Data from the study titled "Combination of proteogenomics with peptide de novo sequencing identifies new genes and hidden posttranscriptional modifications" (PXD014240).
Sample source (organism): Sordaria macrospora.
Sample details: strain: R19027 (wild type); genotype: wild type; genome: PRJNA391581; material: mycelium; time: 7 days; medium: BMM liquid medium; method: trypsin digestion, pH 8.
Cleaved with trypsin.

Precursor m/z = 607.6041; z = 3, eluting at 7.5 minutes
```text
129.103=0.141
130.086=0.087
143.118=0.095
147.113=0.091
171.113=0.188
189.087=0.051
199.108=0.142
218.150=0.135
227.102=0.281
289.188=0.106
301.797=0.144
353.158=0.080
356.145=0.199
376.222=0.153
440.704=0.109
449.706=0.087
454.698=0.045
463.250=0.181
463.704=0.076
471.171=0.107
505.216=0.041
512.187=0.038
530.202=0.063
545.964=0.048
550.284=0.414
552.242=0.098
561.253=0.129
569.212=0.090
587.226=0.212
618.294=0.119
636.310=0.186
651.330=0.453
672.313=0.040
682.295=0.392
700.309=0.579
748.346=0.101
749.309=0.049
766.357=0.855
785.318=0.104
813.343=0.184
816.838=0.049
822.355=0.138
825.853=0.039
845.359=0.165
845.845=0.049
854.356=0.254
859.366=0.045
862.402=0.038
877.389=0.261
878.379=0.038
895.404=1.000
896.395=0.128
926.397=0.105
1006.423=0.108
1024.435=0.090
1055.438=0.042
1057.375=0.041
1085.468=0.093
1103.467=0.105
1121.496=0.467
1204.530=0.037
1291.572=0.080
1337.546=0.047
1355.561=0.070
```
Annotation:
| m/z | ion |
|---|---|
| 147.113 | y1 |
| 218.150 | y2 |
| 289.188 | y3 |
| 376.222 | y4 |
| 463.250 | y5 |
| 550.284 | y6 |
| 651.330 | y7 |
| 766.357 | y8 |
| 895.404 | y9 |
| 1024.435 | y10 |
| 1121.496 | y11 |
| 561.253 | y11^2 |
| 1355.561 | y13 |
| 825.853 | y16^2 |
| 854.356 | y17^2 |
| 171.113 | b2 |
| 700.309 | b7 |
| 926.397 | b9 |
| 463.704 | b9^2 |
| 1055.438 | b10 |
| 129.103 | y1-H2O |
| 130.086 | y1-NH3 |
| 748.346 | y8-H2O |
| 877.389 | y9-H2O |
| 878.379 | y9-NH3 |
| 1006.423 | y10-H2O |
| 552.242 | y11-H2O^2 |
| 1204.530 | y12-CH4SO |
| 1291.572 | y13-CH4SO |
| 1337.546 | y13-H2O |
| 816.838 | y16-H2O^2 |
| 822.355 | y17-CH4SO^2 |
| 845.359 | y17-H2O^2 |
| 845.845 | y17-NH3^2 |
| 636.310 | b7-CH4SO |
| 682.295 | b7-H2O |
| 862.402 | b9-CH4SO |
| 454.698 | b9-H2O^2 |
| 143.118 | a2 |
| 672.313 | a7 |
| 189.087 | TS internal |
| 199.108 | PE-CO internal |
| 227.102 | PE internal |
| 353.158 | GTGH internal |
| 356.145 | PEE internal |
| 471.171 | PEED internal |
Rank 1: LGTGHSM(+15.99)PEEDTSSSAAK
Confidence in the match: high, 99%
Modified residues: oxidation on M7; Calculated monoisotopic mass: 1819.7894 Da; Backbone bonds with an ion: 14 of 17; Protein: DOMON domain-containing protein (SMACR_02919, A0A8S9A275); Residues: 97-114; Neutral mass: 1819.790 Da; Order not fixed by the main ion series: T3-H5, S6-M7